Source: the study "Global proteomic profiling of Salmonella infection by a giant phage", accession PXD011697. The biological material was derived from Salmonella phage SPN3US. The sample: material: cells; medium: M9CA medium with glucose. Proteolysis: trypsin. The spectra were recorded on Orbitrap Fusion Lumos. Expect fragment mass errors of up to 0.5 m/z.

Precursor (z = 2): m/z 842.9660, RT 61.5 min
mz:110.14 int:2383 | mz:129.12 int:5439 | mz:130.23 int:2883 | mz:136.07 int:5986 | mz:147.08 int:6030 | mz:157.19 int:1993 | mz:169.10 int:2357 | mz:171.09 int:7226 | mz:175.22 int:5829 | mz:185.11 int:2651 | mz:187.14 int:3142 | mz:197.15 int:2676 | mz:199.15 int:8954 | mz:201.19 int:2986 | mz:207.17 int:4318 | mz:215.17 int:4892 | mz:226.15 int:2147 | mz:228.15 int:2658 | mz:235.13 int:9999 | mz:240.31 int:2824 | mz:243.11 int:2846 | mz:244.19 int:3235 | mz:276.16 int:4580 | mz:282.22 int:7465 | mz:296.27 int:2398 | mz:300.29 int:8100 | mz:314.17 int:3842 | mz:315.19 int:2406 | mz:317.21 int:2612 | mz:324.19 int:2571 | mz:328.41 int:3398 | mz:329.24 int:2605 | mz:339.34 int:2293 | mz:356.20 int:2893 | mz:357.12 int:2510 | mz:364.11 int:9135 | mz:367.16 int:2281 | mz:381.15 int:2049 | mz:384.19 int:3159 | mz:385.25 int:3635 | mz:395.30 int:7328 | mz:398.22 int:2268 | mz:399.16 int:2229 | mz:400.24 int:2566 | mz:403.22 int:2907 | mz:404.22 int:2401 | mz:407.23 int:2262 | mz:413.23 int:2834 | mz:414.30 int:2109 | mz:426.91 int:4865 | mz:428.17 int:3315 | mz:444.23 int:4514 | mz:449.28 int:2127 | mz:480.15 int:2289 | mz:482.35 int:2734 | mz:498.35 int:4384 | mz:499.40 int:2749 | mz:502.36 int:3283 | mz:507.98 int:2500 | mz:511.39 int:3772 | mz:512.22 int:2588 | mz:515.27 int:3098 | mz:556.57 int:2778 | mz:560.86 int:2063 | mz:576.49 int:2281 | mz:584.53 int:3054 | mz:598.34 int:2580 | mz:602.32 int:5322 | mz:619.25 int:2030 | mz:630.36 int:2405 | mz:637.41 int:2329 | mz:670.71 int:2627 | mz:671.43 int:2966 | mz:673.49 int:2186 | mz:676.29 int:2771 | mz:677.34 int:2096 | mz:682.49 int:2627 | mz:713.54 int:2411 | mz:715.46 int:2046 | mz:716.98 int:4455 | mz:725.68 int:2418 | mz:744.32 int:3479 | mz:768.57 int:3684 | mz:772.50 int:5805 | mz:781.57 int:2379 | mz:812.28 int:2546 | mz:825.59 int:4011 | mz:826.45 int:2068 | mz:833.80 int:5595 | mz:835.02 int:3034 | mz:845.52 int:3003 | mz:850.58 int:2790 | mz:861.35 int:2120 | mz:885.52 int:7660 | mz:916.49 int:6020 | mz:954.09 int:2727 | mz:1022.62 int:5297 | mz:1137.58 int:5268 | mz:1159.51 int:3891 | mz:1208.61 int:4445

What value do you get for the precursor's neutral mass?
It is 1683.917 Da, since (m/z − 1.00728) × 2 gives that value.

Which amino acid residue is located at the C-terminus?
It is lysine (K).

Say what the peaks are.
mz,ion
129.12,y(1)-H2O
147.08,y(1)
171.09,a(2)
199.15,b(2)
228.15,y(2)-H2O
282.22,b(3)-H2O
300.29,b(3)
317.21,y(3)
395.30,b(4)-H2O
413.23,b(4)
502.36,y(5)
630.36,y(6)
744.32,y(7)
833.80,parent-H2O++
845.52,y(8)
916.49,y(9)
1159.51,y(11)

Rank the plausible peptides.
VVTIINEATNQNAAVK
Conf.: near certain, 99%